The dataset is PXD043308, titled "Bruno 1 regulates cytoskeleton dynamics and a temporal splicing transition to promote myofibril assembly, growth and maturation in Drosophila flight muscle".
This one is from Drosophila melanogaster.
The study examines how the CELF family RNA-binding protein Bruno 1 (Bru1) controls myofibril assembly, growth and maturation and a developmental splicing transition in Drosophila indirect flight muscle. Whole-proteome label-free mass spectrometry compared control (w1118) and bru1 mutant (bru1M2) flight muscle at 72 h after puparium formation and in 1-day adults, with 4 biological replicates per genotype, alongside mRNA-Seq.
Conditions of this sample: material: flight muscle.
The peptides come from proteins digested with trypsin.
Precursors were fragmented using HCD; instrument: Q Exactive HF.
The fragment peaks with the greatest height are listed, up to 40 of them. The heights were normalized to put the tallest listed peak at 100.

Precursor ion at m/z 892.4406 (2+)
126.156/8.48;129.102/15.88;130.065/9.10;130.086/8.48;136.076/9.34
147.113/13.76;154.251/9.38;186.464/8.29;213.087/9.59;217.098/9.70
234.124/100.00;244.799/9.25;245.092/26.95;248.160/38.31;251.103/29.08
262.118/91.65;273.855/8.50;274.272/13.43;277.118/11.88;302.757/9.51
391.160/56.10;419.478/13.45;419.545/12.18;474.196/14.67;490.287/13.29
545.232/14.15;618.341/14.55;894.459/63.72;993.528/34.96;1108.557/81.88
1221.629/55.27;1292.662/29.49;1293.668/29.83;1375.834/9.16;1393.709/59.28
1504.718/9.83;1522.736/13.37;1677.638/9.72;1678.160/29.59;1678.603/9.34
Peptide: NFETALDVFEQEITK
Estimated probability: 99%
Other candidates: none found
Monoisotopic mass: 1782.8676 Da
Matched intensity: 78%
Bonds covered: 11 of 14
Order not fixed by the main ion series: N1-F2, F9-E10, E12-I13
Matched peaks:
126.156/8.48 = unassigned;129.102/15.88 = y(1)-H2O;130.065/9.10 = unassigned;130.086/8.48 = y(1)-NH3;136.076/9.34 = unassigned
147.113/13.76 = y(1);154.251/9.38 = unassigned;186.464/8.29 = unassigned;213.087/9.59 = unassigned;217.098/9.70 = unassigned
234.124/100.00 = a(2);244.799/9.25 = unassigned;245.092/26.95 = b(2)-NH3;248.160/38.31 = y(2);251.103/29.08 = unassigned
262.118/91.65 = b(2);273.855/8.50 = unassigned;274.272/13.43 = unassigned;277.118/11.88 = internal-FE;302.757/9.51 = unassigned
391.160/56.10 = b(3);419.478/13.45 = unassigned;419.545/12.18 = unassigned;474.196/14.67 = b(4)-H2O;490.287/13.29 = y(4)
545.232/14.15 = b(5)-H2O;618.341/14.55 = y(5);894.459/63.72 = y(7);993.528/34.96 = y(8);1108.557/81.88 = y(9)
1221.629/55.27 = y(10);1292.662/29.49 = y(11);1293.668/29.83 = y(11) iso1;1375.834/9.16 = unassigned;1393.709/59.28 = y(12)
1504.718/9.83 = unassigned;1522.736/13.37 = y(13);1677.638/9.72 = unassigned;1678.160/29.59 = unassigned;1678.603/9.34 = unassigned